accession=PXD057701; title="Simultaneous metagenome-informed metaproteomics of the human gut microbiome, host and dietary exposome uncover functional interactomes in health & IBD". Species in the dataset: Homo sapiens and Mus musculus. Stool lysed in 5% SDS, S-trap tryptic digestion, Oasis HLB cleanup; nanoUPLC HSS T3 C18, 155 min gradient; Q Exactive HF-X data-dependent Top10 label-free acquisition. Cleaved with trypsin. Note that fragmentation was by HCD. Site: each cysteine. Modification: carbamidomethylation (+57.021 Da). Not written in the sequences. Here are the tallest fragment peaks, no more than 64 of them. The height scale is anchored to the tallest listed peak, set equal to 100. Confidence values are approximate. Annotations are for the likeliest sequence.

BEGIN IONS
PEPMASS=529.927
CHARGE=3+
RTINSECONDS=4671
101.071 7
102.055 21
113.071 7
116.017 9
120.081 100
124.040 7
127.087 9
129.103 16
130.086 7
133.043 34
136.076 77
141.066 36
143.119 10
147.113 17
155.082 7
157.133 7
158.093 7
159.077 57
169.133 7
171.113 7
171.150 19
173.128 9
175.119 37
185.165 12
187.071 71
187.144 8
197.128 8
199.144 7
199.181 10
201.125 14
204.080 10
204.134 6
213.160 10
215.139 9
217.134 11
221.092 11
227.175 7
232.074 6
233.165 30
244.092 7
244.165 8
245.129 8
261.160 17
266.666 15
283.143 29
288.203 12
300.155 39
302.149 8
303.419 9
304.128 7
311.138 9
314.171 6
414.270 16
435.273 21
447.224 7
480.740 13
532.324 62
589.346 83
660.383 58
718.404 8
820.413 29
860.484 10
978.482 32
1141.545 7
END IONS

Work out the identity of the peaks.
102.055	immonium E
120.081	immonium F
127.087	int. GP-CO
133.043	immonium C(cam)
136.076	immonium Y
155.082	int. GP
158.093	y1-NH3
159.077	a2
175.119	y1
187.071	b2
204.080	int. CA-CO
217.134	int. PF-CO
221.092	int. YG
232.074	int. CA
233.165	int. LF-CO
245.129	int. PF
261.160	int. LF
266.666	y4++
283.143	int. FY-CO
288.203	y2
300.155	b3
302.149	int. GPF
311.138	int. FY
435.273	y3
447.224	b4
480.740	y9-H2O++
532.324	y4
589.346	y5
660.383	y6
820.413	y7
978.482	y9
1141.545	y10

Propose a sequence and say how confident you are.
1) GELFYGTCAGPFLR, 99%

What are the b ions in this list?
b2, b3 and b4.

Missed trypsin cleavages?
None present.

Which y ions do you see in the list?
y1, y2, y3, y4, y5, y6, y7, y9 and y10.